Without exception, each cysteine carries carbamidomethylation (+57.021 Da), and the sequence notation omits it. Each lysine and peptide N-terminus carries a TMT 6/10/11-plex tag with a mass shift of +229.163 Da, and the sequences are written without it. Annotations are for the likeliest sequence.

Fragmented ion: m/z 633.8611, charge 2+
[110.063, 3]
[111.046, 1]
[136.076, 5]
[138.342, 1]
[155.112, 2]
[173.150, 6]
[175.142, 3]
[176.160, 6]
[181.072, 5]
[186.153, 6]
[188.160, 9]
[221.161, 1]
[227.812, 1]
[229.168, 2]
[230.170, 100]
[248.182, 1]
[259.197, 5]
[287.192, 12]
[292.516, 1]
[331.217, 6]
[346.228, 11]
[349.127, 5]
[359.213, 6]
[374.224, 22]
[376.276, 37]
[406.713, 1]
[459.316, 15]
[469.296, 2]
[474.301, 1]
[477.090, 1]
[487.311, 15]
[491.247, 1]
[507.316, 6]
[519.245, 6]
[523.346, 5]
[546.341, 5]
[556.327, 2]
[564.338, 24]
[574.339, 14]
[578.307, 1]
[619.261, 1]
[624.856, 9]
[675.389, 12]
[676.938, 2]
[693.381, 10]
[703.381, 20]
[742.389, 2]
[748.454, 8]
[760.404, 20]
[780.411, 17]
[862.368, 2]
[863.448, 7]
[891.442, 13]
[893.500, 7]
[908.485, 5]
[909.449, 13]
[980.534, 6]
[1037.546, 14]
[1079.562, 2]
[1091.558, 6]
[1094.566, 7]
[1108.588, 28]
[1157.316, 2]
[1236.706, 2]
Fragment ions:
y1 +K: 376.276
y2 +M: 507.316
y3 +G: 564.338
y4 +E: 693.381
y5 +S: 780.411
y6 +L: 893.500
y7 +S: 980.534
b1 +G: 287.192
b2 +S: 374.224
b3 +L: 487.311
b4 +S: 574.339
b5 +E: 703.381
b6 +G: 760.404
b7 +M: 891.442
b3-H2O: 469.296
b4-H2O: 556.327
b6-H2O: 742.389
a1: 259.197
a2: 346.228
a3: 459.316
a4: 546.341
a5: 675.389
a7: 863.448
parent-H2O++: 624.856
intact tag: 230.170
Interpretation: GSLSEGMK
Assignment confidence: 99%
PTMs: only the fixed ones | Explained intensity: 69% | Bond coverage: 7 of 7 | Species: Homo sapiens | Neutral mass: 1265.708 Da

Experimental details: Origin (species): Homo sapiens. Protein digestion was performed with trypsin. The spectra were recorded on Q Exactive.